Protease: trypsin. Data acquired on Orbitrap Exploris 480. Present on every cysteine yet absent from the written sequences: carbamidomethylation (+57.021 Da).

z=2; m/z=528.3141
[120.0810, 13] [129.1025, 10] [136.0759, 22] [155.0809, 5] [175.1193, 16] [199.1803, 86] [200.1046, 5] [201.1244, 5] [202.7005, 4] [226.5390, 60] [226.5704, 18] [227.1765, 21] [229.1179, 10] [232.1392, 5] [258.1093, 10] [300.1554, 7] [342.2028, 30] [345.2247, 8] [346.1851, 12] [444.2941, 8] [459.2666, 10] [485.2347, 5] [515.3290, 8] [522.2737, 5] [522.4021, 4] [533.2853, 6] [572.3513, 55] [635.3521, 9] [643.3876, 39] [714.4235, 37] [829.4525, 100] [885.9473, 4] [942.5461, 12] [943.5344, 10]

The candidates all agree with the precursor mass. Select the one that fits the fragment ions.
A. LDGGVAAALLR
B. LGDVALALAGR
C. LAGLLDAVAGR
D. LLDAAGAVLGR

D, sequence LLDAAGAVLGR. Matches among the b and y ions: 3 for A, 3 for B, 3 for C and 12 for D.

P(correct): 99%
Assignments: {"y9": 829.4525, "a2": 199.1803, "y6": 572.3513, "y7": 643.3876, "y8": 714.4235, "b3": 342.2028, "b2": 227.1765, "y1": 175.1193, "y10": 942.5461, "int(DAA)": 258.1093, "int(LD)": 229.1179, "y3": 345.2247, "y5": 515.3290, "y4": 444.2941, "int(LDA)": 300.1554, "y2": 232.1392, "int(LD-28)": 201.1244, "int(AAG)": 200.1046}